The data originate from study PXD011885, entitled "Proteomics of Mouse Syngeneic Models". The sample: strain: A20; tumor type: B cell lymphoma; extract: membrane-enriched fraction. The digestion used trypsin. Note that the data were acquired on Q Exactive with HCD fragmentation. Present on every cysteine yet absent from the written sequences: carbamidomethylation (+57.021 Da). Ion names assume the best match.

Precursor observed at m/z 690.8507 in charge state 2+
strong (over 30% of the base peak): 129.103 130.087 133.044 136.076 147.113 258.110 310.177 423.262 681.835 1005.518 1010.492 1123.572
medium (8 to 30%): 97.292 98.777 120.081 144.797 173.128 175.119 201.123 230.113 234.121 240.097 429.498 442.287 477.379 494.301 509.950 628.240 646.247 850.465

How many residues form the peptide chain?
A total of 11 residues.

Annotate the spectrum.
m/z 129.10: y(1)-H2O
m/z 130.09: y(1)-NH3
m/z 133.04: immonium C(cam)
m/z 136.08: immonium Y
m/z 147.11: y(1)
m/z 230.11: a(2)
m/z 240.10: b(2)-H2O
m/z 258.11: b(2)
m/z 310.18: y(2)
m/z 423.26: y(3)
m/z 494.30: y(4)
m/z 628.24: b(5)-H2O
m/z 646.25: b(5)
m/z 681.84: prec-H2O 2+
m/z 850.47: y(7)
m/z 1010.49: y(8)
m/z 1123.57: y(9)

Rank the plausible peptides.
QELCDQIAIYK
ID confidence: 99%
Not ruled out: n/a

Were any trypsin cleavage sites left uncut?
No site was missed.